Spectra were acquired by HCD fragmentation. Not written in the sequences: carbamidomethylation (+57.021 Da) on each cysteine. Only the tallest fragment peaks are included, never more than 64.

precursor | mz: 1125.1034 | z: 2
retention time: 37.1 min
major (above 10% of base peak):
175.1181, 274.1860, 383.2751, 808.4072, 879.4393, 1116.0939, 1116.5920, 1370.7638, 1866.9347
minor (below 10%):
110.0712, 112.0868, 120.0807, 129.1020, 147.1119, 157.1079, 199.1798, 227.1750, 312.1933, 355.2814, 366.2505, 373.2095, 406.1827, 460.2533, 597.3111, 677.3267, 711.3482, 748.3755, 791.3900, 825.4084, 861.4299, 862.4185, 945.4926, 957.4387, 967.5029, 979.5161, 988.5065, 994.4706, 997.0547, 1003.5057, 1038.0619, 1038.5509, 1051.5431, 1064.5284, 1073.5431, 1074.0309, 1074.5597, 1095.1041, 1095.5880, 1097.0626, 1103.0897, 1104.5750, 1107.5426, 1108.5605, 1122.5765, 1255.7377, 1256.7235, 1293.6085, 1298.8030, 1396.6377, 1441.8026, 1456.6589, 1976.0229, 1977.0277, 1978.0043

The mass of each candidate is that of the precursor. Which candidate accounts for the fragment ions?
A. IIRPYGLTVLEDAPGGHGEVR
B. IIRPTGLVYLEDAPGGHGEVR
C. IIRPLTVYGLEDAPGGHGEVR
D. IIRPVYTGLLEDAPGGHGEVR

C

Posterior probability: 0.99
Peak labels:
175.12,y1
274.19,y2
460.25,y4
597.31,y5
711.35,y7
808.41,y8
879.44,y9
994.47,y10
1293.61,y13
1456.66,y14
1866.93,y18
227.18,b2
383.28,b3
1255.74,b11
1370.76,b12
1441.80,b13
1976.02,b19
988.51,b19^2+
1038.06,b20^2+
157.11,y1-H2O
791.39,y8-NH3
861.43,y9-H2O
862.42,y9-NH3
1003.51,y19-NH3^2+
366.25,b3-NH3
979.52,b19-H2O^2+
199.18,a2
355.28,a3
1116.09,precursor-H2O^2+
1116.59,precursor-NH3^2+
312.19,internal PLT
406.18,internal PGGHG
110.07,imm. H
112.09,imm. R-NH3
1977.03,b19 isotope